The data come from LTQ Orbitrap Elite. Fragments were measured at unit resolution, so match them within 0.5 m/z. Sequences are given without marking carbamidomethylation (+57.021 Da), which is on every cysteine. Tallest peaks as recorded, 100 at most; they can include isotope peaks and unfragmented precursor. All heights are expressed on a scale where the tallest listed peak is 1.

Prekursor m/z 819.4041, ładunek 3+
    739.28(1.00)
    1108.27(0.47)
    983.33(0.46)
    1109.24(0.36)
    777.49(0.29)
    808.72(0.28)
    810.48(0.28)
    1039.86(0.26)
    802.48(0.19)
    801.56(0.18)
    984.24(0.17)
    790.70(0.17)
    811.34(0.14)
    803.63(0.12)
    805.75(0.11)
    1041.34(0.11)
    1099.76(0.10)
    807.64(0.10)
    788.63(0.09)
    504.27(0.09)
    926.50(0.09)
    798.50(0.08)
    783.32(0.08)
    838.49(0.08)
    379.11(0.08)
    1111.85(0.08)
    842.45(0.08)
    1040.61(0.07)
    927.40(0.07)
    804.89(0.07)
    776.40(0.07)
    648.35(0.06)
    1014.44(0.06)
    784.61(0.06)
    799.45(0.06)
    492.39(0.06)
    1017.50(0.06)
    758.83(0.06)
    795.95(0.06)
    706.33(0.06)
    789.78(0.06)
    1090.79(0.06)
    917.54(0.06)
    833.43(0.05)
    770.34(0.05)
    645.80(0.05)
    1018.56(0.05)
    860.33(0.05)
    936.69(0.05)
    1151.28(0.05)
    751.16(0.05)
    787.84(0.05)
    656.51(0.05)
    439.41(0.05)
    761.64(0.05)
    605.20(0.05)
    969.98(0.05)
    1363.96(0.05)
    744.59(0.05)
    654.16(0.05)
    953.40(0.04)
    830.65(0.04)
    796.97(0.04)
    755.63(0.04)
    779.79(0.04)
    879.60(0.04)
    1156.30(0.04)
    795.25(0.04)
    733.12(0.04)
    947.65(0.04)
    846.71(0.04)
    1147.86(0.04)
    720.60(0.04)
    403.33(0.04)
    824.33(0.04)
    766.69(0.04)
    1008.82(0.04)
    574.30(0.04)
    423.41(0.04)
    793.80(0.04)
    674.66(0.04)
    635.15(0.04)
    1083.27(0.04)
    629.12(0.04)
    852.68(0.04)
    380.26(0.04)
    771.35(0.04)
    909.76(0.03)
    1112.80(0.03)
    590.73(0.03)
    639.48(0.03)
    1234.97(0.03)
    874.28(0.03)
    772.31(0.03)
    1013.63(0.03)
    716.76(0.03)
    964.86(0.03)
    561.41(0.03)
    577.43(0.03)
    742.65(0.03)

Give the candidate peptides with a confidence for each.
IQHILCTGNLCTKESYDYLK
Confidence in the match: confident

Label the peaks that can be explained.
mz,ion
379.11,b3
423.41,y3
492.39,b4
739.28,y18^3
788.63,y6
789.78,y6 iso1
838.49,a7
926.50,y15^2
983.33,y16^2
1039.86,y17^2
1108.27,y18^2

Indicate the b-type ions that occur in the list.
b3 and b4.

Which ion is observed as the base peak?
mz=739.28; ion=y18^3; description=the last 18 residues (HILCTGNLCTKESYDYLK), charge 3+

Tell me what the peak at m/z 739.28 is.
The ion y18^3 gives the peak at m/z 739.28; it corresponds to the last 18 residues (HILCTGNLCTKESYDYLK), charge 3+.

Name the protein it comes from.
Vacuolar protein sorting-associated protein 29 (Vps29, Q9QZ88), residues 31 to 50.